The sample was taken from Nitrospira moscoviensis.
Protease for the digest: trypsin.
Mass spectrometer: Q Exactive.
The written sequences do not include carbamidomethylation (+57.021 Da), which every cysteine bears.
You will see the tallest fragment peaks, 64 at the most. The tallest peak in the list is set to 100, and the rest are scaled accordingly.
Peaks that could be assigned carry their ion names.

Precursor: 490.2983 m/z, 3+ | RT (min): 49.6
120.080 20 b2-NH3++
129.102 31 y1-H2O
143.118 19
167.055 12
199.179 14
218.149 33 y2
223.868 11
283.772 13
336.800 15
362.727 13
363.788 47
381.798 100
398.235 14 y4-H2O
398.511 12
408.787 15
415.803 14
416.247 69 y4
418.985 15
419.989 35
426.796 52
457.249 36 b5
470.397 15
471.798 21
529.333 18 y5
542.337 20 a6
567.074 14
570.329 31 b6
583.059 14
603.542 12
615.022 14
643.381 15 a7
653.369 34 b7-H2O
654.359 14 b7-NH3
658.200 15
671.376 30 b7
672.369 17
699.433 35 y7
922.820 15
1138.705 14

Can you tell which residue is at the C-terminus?
The residue is lysine (K).

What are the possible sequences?
RVGGSLTVGILPTAK (99%)

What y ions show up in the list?
y2, y4, y5 and y7.

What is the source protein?
Cytochrome (NITMOv2_4827, A0A0K2GJR4), residues 54 to 68.

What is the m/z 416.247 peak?
The annotation at m/z 416.247 is y4, which stands for the last 4 residues (PTAK), charge 1+.

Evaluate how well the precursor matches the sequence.
The theoretical value, m/z 490.2997, yields a relative error of -2.9 ppm.